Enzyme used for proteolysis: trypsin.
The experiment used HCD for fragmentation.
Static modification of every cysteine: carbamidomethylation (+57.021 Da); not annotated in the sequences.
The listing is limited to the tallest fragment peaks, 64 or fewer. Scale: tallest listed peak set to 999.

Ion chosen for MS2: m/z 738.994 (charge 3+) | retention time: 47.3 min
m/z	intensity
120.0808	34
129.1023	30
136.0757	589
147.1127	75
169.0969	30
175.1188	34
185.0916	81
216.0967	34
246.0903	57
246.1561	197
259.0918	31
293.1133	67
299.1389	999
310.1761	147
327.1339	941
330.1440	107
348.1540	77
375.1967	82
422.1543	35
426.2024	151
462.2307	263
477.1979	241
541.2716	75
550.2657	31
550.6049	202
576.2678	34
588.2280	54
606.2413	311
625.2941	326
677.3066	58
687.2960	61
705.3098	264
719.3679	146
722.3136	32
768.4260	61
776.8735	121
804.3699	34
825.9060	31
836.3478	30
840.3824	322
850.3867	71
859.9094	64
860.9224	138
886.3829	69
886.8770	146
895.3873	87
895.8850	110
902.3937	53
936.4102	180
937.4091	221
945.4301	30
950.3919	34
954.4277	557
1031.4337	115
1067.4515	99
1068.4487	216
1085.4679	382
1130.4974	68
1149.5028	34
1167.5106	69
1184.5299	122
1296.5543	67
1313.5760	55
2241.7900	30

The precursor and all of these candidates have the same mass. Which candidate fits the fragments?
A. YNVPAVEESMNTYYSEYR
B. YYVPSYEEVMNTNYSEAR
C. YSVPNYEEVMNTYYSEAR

Candidate B: YYVPSYEEVMNTNYSEAR.

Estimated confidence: very strong
Ion assignments:
175.1188,y1 +R
246.1561,y2 +A
375.1967,y3 +E
462.2307,y4 +S
625.2941,y5 +Y
840.3824,y7 +TN
954.4277,y8 +N
1085.4679,y9 +M
1184.5299,y10 +V
1313.5760,y11 +E
895.3873,y15++
327.1339,b2 +YY
426.2024,b3 +V
902.3937,b7
1031.4337,b8 +E
1130.4974,b9 +V
722.3136,y6-NH3
936.4102,y8-H2O
937.4091,y8-NH3
1067.4515,y9-H2O
1068.4487,y9-NH3
1167.5106,y10-NH3
1296.5543,y11-NH3
886.3829,y15-H2O++
886.8770,y15-NH3++
299.1389,a2
185.0916,internal PS
216.0967,internal NT
246.0903,internal MN
259.0918,internal EE
293.1133,internal YE
330.1440,internal PSY-H2O
348.1540,internal PSY
422.1543,internal YEE
477.1979,internal PSYE
606.2413,internal PSYEE
705.3098,internal PSYEEV
136.0757,imm(Y)
895.8850,y15++ isotope